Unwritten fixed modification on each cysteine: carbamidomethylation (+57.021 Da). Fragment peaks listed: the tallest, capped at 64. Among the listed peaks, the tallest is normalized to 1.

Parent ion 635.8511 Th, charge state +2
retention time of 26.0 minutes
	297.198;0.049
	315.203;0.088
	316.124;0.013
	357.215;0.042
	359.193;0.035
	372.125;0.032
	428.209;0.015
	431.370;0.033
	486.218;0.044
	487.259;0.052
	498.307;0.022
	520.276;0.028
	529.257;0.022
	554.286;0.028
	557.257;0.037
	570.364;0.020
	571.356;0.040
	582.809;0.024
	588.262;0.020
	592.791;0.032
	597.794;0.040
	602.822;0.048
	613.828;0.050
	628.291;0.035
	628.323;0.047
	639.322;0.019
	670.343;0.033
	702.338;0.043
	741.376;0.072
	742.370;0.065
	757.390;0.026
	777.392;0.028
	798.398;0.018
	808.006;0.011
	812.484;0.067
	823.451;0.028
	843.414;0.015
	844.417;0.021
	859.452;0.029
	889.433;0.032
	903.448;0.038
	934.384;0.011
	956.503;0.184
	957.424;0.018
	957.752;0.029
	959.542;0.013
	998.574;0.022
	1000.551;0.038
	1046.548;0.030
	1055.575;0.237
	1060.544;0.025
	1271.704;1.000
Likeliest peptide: SKGGEELAAIPAK
Confidence in the match: almost certain, 99%
Mass error: -4.1 ppm; Explained intensity: 22%; Backbone bonds with an ion: 6 of 12; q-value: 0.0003; Measured neutral mass: 1269.688 Da
Annotated peaks:
| m/z | ion |
|---|---|
| 1055.58 | y11 |
| 956.50 | b10 |
| 315.20 | y3 |
| 812.48 | y8 |
| 554.29 | b12-NH3++ |
| 570.36 | y6 |
| 588.26 | b6 |
| 843.41 | b9 |

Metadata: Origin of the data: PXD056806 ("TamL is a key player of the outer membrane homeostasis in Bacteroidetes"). Sample organism: Flavobacterium johnsoniae. Recorded for this sample: medium: CYE medium. Cleavage enzyme: trypsin. Measured on timsTOF Pro.